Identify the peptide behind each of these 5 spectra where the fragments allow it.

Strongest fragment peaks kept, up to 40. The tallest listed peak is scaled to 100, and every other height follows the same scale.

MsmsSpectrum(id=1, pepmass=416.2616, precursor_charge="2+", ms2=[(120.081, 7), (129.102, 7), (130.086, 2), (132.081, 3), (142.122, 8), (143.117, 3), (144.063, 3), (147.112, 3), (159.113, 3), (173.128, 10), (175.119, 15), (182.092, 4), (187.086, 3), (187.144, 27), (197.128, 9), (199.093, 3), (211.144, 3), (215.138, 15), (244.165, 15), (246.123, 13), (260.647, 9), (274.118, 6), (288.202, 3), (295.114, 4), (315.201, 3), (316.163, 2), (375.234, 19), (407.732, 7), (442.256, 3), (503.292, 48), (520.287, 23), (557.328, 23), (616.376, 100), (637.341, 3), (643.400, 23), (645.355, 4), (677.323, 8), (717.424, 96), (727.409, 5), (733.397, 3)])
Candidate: no reliable match

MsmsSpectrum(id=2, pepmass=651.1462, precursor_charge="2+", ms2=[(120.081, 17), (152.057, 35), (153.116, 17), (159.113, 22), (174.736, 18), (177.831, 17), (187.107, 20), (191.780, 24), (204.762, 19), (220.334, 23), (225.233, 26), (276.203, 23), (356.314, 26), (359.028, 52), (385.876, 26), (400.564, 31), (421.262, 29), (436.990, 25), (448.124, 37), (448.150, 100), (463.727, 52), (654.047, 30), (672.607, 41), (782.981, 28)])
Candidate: not identified

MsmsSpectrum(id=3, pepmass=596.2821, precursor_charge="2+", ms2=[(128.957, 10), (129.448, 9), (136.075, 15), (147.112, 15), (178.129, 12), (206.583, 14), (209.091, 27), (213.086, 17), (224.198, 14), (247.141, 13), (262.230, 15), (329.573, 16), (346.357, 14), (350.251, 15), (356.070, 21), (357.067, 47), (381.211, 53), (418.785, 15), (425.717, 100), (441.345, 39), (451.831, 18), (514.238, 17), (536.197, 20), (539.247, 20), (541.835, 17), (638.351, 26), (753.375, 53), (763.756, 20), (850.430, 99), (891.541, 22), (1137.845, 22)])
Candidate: EPDPDSGISFK (prob. 90%)
Monoisotopic mass: 1190.5455 Da
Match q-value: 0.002
Annotated peaks:
mz,ion
147.112,y1
209.091,b2-H2O
213.086,int. PD
381.211,y3
425.717,y8^2+
536.197,b5-H2O
638.351,y6
753.375,y7
850.430,y8

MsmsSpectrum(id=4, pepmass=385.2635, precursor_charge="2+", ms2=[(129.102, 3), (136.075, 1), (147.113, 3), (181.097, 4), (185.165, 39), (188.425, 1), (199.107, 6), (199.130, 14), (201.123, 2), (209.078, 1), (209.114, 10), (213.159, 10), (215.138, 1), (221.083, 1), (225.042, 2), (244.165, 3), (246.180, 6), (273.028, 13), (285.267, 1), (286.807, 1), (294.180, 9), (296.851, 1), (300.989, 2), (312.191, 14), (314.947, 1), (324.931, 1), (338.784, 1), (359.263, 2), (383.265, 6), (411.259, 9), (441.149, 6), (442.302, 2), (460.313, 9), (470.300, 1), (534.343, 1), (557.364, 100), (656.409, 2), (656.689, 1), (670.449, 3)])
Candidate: VLPTIVK (prob. 80%) or VLPTLVK (prob. 10%)
Annotated peaks (top candidate):
mz,ion
129.102,y1-H2O
147.113,y1
181.097,int. PT-H2O
185.165,a2
199.107,int. PT
213.159,b2
215.138,int. TI
246.180,y2
294.180,int. LPT-H2O
312.191,int. LPT
359.263,y3
383.265,a4
411.259,b4
442.302,y4-H2O
460.313,y4
557.364,y5
670.449,y6

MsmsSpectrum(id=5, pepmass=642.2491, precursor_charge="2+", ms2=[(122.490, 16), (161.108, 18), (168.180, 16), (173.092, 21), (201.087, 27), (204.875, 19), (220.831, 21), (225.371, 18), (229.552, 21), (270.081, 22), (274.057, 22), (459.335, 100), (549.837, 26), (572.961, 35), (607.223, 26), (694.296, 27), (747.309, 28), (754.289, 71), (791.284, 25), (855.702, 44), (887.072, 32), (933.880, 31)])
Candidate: no confident match

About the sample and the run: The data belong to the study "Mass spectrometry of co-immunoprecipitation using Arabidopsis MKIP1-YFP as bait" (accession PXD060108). Sample organism: Arabidopsis thaliana. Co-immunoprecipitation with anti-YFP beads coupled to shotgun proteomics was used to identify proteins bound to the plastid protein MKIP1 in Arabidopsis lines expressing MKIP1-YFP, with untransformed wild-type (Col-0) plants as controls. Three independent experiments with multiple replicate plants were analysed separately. Soluble leaf proteins immunoprecipitated with anti-YFP µMACS beads; TCA precipitation, microwave trypsin digestion, optional Phoenix cleanup; nanoAcquity C18 90-min gradient, Q Exactive DDA top12 HCD; MaxQuant. The peptides result from digestion with trypsin. Instrument of acquisition: Q Exactive. Fragment m/z values are singly charged equivalents where a charge could be assigned, and as recorded otherwise.